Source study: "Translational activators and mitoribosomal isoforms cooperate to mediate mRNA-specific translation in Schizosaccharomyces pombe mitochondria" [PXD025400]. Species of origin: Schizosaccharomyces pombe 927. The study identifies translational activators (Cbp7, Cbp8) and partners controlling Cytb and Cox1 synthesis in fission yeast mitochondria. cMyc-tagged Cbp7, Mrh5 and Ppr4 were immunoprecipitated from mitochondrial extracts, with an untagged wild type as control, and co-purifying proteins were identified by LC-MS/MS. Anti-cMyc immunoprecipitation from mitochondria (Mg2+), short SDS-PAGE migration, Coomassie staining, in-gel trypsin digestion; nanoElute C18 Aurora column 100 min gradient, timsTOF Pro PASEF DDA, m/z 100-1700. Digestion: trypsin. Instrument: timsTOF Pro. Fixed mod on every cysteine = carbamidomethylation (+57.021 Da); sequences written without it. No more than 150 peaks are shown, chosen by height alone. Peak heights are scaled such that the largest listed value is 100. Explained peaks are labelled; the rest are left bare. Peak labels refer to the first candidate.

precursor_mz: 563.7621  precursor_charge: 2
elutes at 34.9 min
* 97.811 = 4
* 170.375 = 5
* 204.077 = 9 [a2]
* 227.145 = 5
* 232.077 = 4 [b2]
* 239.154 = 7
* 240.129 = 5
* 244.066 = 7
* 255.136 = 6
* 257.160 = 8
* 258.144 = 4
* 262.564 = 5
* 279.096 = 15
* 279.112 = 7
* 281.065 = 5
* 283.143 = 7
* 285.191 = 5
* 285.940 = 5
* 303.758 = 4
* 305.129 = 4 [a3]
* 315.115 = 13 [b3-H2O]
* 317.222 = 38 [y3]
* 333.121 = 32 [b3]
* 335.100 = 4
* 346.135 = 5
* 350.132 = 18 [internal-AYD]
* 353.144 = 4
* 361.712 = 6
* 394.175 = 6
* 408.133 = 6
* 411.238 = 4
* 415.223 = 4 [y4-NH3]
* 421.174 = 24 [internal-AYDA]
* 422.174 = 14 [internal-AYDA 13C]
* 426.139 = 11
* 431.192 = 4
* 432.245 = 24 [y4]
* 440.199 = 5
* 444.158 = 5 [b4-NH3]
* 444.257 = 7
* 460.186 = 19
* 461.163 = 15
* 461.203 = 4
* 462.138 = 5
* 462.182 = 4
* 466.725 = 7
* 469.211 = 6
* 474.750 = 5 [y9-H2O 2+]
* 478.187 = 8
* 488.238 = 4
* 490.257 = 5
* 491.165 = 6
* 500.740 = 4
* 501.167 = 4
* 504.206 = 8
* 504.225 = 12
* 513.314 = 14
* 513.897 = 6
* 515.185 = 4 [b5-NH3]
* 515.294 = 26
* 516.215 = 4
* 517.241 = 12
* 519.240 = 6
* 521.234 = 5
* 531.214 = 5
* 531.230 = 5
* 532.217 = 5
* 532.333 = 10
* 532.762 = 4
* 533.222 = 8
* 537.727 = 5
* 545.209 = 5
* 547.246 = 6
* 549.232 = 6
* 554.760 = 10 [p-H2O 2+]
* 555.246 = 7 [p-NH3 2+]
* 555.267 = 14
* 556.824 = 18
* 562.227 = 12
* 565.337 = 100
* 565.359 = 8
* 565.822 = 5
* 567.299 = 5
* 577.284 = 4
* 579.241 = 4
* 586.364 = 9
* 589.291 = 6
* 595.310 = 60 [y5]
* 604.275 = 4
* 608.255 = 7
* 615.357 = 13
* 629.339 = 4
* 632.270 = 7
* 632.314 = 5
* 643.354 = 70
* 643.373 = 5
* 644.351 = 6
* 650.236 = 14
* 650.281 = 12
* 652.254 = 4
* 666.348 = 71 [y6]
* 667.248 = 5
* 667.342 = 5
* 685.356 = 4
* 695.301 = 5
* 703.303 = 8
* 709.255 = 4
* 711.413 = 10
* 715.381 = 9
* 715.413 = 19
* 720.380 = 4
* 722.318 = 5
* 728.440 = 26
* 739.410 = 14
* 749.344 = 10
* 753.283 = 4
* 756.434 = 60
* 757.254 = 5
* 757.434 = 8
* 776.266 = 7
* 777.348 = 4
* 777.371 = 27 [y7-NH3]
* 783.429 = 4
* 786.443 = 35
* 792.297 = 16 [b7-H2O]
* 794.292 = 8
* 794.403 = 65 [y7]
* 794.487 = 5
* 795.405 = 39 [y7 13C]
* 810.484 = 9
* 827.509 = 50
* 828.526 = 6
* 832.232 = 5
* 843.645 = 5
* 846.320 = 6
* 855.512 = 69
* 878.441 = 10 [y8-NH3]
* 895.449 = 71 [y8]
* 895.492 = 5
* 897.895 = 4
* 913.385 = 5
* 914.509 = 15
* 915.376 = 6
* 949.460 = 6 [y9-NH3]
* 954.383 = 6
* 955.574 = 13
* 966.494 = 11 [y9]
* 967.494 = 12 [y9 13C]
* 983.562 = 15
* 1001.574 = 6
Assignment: CATQAYDAVK
P(correct): 0.99
Lower-ranked matches: -
Mods: only the fixed ones; Chemical formula: C47H75N13O17S; Calculated mass: 1125.5125 Da; Precursor error: -2.5 ppm; Intensity explained: 33%; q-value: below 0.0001; Source protein: Protein lsd90 (lsd90, A9ZLL8); Location: 488-497; Species: Schizosaccharomyces pombe; Observed mass: 1125.510 Da; Residues the ladder does not order: A8-K10